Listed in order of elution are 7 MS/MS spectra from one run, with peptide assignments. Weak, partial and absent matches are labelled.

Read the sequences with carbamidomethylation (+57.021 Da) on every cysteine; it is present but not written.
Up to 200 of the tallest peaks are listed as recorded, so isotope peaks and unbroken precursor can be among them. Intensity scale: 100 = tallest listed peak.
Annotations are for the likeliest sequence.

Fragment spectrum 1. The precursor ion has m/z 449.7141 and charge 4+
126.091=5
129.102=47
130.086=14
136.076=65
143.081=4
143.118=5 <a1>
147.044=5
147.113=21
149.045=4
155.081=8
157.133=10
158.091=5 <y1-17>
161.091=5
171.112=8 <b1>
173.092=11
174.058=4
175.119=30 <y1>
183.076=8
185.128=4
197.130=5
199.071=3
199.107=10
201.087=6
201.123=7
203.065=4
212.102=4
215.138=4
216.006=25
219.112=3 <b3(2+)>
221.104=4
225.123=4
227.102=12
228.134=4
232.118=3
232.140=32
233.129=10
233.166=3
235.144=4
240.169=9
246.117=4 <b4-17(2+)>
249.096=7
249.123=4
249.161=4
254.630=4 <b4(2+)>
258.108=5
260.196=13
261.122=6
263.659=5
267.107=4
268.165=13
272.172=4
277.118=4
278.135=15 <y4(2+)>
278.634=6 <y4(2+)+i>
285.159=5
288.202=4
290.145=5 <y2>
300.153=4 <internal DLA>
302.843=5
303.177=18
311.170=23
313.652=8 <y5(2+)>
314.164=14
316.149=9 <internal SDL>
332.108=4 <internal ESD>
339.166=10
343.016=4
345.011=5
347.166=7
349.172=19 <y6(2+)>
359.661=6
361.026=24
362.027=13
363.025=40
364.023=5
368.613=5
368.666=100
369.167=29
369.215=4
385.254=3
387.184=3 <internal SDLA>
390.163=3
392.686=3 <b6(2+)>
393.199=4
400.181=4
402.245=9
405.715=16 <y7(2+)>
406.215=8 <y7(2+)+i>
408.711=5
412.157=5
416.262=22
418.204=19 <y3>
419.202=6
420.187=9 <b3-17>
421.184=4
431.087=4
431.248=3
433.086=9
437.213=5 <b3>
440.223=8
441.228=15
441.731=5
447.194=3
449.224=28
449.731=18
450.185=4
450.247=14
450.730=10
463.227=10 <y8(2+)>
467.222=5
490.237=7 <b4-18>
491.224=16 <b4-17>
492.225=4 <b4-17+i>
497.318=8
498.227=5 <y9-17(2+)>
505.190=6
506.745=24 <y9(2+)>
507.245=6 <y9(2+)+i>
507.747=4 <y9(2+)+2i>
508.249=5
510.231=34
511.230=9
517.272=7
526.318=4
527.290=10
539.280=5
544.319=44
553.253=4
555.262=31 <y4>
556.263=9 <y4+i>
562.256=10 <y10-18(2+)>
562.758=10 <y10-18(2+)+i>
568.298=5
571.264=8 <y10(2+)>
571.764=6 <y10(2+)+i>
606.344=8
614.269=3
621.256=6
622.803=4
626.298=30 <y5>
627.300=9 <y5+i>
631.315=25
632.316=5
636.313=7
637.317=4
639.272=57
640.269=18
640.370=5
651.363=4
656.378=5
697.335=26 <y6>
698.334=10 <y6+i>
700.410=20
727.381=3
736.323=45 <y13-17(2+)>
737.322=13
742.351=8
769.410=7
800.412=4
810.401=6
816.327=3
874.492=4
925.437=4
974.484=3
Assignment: (ac)-KHEAFESDLAAHQDR
Posterior probability: 70%
Runners-up: nothing close

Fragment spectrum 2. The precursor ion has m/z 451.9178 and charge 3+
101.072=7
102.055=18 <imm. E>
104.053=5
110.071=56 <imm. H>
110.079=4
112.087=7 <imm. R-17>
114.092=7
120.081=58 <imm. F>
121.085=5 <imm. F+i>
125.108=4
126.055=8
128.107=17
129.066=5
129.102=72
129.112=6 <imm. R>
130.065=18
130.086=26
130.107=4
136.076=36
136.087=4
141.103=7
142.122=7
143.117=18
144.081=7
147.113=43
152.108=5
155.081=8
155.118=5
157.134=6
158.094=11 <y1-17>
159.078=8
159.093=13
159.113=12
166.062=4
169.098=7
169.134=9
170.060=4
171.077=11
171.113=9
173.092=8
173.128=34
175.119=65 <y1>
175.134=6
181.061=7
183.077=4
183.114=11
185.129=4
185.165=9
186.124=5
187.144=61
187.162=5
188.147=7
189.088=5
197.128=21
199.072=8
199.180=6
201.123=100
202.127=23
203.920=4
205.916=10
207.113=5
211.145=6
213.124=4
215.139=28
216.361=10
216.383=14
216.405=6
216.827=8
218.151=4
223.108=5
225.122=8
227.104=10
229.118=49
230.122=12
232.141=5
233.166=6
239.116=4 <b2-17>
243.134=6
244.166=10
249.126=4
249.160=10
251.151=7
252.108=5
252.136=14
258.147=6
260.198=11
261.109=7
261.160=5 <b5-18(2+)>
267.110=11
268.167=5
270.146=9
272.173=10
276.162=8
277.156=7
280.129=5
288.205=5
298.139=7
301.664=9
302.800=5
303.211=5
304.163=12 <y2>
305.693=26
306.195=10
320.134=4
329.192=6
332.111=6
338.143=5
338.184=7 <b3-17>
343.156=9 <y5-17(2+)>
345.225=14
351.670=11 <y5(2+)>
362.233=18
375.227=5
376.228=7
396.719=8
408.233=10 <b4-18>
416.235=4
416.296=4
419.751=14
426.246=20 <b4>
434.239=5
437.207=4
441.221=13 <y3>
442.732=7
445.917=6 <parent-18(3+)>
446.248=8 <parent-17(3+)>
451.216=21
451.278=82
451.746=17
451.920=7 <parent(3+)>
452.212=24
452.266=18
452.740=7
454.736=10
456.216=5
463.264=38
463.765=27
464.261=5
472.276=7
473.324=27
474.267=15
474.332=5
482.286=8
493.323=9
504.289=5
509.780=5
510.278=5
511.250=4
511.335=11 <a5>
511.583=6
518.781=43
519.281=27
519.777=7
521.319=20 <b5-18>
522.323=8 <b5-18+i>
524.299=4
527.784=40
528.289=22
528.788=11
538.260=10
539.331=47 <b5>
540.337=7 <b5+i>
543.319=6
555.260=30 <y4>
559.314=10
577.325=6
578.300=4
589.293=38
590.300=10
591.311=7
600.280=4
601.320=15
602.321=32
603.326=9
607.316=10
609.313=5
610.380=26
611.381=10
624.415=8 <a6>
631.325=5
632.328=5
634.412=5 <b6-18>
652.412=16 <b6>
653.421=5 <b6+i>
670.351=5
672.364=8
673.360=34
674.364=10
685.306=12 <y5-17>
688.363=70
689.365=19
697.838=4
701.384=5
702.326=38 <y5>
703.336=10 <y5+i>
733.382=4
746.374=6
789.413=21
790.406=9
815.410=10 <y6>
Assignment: (ac)-RGVALIFNHER
Posterior probability: 80%
Runners-up: nothing close

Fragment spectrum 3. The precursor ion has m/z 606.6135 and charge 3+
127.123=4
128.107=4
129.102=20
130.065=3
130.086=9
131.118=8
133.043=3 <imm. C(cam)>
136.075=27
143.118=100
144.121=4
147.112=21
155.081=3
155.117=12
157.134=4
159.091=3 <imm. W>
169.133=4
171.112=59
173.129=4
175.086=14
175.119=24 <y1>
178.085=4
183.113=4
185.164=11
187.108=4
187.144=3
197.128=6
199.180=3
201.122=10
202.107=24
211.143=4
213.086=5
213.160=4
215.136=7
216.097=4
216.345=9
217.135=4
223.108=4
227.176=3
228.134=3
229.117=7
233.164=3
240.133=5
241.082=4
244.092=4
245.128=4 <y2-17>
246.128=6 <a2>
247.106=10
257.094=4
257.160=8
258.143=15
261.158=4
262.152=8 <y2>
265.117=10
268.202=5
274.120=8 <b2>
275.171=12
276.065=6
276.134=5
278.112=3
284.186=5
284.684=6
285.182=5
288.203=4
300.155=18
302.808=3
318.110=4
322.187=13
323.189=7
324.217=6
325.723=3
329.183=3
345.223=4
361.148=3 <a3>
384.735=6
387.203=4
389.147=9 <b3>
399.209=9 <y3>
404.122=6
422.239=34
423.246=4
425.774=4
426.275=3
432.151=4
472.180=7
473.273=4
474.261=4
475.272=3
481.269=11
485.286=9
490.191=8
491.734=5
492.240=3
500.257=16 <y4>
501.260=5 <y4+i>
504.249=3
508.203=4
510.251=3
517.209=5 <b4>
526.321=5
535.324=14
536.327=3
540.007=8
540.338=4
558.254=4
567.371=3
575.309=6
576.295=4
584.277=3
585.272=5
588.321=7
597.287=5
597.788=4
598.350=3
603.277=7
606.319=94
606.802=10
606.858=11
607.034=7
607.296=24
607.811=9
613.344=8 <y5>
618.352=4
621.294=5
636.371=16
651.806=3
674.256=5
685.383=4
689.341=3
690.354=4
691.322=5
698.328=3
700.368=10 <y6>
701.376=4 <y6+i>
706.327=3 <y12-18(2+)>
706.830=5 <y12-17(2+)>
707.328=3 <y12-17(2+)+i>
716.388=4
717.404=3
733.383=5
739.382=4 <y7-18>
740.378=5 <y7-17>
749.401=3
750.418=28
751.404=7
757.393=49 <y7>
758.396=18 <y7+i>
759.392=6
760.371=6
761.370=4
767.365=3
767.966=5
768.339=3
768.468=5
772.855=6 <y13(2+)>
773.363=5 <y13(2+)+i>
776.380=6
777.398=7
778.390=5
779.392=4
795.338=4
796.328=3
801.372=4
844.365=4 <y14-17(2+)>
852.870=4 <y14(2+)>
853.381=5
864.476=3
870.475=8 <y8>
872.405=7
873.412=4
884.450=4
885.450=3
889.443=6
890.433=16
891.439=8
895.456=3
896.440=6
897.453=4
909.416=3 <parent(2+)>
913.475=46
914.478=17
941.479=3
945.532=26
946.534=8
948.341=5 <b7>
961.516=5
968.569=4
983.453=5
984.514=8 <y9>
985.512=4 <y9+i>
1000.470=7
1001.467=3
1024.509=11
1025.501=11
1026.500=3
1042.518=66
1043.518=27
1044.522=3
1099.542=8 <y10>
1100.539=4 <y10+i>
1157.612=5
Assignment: ICDQW(ox)DNLGSLTHSR
Posterior probability: 90%
Runners-up: nothing close
Backbone bonds with an ion: 14 of 14
Protein's organism: Mus musculus

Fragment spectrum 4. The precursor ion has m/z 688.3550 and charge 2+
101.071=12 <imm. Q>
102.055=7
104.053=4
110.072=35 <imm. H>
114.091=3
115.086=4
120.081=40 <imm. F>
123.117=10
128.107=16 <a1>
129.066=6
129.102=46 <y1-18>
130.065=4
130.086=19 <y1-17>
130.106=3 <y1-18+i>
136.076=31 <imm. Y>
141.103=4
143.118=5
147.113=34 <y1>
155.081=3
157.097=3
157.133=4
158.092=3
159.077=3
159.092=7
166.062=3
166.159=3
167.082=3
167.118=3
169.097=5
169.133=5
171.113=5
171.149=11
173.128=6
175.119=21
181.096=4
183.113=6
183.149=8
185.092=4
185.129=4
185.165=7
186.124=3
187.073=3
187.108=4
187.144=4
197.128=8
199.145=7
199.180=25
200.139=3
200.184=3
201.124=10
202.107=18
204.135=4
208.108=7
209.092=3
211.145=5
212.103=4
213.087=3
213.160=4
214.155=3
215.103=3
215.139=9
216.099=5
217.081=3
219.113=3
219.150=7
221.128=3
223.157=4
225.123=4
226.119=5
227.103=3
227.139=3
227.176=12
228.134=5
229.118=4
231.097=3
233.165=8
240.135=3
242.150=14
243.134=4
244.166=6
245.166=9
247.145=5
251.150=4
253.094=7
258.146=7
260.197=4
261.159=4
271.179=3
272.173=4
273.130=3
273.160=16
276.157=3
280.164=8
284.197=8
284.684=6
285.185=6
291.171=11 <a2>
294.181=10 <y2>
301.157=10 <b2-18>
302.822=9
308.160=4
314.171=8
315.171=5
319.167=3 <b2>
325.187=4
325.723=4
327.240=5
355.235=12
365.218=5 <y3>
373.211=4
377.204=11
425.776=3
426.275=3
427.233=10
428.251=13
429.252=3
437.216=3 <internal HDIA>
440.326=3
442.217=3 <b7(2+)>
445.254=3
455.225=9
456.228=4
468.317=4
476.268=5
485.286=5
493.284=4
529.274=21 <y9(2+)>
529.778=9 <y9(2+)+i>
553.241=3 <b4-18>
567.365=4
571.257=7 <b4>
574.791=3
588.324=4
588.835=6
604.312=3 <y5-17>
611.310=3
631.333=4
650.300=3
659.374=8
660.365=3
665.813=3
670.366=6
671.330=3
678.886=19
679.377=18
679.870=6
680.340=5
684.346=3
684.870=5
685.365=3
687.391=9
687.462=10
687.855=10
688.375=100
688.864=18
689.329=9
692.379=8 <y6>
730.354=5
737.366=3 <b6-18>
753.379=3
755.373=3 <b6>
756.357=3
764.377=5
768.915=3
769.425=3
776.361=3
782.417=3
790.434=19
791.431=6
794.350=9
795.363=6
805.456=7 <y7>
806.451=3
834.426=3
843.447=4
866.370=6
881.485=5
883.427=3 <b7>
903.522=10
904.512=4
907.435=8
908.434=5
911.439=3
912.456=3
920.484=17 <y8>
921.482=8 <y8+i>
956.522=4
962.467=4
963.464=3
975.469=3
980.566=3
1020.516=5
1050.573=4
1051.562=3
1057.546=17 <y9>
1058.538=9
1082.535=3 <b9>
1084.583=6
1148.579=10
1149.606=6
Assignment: (ac)-LYHDIAQQAFK
Posterior probability: 75%
Runners-up: nothing close

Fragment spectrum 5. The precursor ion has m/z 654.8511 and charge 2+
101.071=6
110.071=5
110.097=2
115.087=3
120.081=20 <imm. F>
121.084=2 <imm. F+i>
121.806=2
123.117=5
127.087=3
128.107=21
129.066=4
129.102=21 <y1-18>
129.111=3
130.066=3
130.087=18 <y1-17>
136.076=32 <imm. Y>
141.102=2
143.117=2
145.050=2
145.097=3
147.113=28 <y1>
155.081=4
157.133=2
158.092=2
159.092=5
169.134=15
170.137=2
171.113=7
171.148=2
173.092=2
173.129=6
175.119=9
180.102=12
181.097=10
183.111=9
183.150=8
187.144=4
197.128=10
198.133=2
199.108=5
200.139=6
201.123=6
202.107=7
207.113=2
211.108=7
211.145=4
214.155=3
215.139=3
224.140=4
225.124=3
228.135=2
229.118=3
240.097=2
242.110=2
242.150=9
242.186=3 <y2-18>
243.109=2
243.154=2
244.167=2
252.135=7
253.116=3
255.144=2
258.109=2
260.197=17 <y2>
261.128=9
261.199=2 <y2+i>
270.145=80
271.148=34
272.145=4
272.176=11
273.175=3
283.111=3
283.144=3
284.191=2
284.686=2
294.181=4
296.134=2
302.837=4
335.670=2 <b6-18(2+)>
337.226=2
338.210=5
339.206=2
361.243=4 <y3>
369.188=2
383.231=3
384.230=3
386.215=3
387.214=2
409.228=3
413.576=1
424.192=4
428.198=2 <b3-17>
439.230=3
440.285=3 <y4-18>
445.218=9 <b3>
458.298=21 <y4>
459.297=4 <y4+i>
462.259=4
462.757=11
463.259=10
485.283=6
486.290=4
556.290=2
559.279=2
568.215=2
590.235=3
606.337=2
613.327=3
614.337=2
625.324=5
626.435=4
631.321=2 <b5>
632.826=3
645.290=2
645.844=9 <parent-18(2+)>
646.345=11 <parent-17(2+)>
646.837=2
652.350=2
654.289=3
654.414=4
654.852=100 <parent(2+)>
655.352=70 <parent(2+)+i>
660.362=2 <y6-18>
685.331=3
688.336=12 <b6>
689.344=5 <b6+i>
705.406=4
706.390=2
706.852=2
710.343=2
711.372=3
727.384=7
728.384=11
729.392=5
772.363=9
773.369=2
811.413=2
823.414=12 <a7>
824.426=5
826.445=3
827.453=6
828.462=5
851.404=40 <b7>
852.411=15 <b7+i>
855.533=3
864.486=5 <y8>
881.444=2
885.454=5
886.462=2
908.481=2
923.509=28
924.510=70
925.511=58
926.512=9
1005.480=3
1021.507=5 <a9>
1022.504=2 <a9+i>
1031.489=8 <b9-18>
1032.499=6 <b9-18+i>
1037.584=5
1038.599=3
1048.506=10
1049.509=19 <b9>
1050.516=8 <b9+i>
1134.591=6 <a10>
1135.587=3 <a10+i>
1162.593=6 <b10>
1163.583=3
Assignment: (+26)-RFDVSGYPTLK
Posterior probability: 70%
Runners-up: nothing close

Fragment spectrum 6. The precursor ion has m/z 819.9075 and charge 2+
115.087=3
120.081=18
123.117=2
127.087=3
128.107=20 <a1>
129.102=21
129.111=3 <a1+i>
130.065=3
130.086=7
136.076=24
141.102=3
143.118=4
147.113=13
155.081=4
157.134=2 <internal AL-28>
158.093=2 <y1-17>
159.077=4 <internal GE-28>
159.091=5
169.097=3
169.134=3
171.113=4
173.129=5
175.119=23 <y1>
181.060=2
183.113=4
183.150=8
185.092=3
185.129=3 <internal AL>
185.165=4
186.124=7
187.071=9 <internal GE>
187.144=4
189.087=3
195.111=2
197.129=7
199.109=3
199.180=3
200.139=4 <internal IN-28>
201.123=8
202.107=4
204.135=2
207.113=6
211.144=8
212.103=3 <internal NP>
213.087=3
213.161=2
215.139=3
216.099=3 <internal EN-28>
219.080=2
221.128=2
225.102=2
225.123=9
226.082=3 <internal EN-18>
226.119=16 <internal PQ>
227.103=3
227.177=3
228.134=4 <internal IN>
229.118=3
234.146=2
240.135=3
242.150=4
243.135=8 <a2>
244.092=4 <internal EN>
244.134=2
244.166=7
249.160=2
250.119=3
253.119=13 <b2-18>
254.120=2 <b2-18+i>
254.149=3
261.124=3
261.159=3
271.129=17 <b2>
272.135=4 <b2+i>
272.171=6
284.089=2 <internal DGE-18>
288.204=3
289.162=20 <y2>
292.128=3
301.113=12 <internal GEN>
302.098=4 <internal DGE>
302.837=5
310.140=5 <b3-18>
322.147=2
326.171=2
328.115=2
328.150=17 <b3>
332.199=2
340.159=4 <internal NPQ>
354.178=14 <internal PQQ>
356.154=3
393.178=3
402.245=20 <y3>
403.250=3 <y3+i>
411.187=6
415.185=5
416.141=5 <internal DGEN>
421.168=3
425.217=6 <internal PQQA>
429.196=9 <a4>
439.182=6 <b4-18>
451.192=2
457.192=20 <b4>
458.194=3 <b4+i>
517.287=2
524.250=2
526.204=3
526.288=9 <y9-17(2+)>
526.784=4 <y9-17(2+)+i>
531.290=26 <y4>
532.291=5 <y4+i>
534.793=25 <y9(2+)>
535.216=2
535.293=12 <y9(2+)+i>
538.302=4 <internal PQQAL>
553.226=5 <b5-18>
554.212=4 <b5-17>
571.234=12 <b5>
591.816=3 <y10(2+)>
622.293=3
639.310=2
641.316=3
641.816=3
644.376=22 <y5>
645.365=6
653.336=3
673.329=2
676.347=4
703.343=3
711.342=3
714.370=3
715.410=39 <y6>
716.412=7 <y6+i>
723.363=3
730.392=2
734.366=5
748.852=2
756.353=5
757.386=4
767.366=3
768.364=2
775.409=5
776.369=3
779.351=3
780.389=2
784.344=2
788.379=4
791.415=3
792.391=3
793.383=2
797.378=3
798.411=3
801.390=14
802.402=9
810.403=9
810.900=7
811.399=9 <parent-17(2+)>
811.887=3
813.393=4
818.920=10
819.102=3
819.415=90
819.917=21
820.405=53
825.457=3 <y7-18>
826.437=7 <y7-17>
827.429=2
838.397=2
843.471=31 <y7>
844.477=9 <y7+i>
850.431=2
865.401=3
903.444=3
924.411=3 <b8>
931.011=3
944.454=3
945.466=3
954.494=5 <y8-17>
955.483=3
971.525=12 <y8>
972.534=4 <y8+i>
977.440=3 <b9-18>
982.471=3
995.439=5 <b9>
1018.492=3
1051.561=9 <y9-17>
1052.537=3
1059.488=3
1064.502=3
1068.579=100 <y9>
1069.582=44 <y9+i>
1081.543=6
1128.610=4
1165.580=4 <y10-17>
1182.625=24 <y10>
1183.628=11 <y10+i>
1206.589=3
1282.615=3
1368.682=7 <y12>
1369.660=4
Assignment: (ac)-LDGENPQQALEINR
Posterior probability: 50%
Runners-up: nothing close

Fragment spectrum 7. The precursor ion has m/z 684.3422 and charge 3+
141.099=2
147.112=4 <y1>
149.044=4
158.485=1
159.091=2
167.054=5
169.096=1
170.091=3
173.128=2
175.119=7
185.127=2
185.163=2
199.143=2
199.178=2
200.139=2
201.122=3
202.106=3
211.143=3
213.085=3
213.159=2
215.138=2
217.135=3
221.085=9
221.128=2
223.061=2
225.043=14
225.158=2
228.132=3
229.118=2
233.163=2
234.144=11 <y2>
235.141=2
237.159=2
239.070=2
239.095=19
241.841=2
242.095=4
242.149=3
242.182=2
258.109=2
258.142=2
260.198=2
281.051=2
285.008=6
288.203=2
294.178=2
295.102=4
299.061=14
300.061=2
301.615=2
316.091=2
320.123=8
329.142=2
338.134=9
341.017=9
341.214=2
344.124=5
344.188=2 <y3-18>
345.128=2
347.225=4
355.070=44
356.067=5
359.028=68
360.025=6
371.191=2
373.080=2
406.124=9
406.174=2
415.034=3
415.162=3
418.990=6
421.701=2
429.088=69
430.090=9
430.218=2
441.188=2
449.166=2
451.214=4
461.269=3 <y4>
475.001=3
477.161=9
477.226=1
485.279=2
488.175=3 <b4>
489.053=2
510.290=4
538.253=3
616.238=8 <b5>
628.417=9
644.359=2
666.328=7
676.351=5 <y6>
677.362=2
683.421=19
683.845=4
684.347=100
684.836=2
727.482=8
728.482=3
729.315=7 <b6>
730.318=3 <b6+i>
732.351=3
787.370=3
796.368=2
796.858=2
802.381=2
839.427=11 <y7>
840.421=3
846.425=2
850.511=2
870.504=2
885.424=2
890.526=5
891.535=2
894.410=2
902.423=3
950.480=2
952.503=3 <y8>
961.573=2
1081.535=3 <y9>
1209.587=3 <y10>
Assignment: (+26)-NM(ox)AEQIIQEIYSQVQSK
Posterior probability: 40%
Runners-up: nothing close

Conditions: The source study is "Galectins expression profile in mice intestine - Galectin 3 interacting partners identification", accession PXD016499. Species sampled: Mus musculus. The study asks whether glycolipid- and galectin-driven (GL-Lect) endocytosis operates in mouse intestinal enterocytes. Galectins in jejunum enterocyte lysates were enriched with lactose beads and identified by MS. His-tagged galectin-3 bound to jejunum (versus PBS alone) was pulled down with Ni-NTA to identify its binding partners. Jejunum enterocyte lysates (Triton X-100/NP40); lactose-agarose pull-down with on-bead trypsin/LysC digestion, or Gal3-His Ni-NTA pull-down, SDS-PAGE band, in-gel digestion, StageTip desalting; nanoLC-MS/MS on Q Exactive HF-X or Orbitrap Fusion. The sample: strain: C57BL/6; material: jejunum enterocytes. The sample was digested using trypsin. Peptide fragmentation: HCD.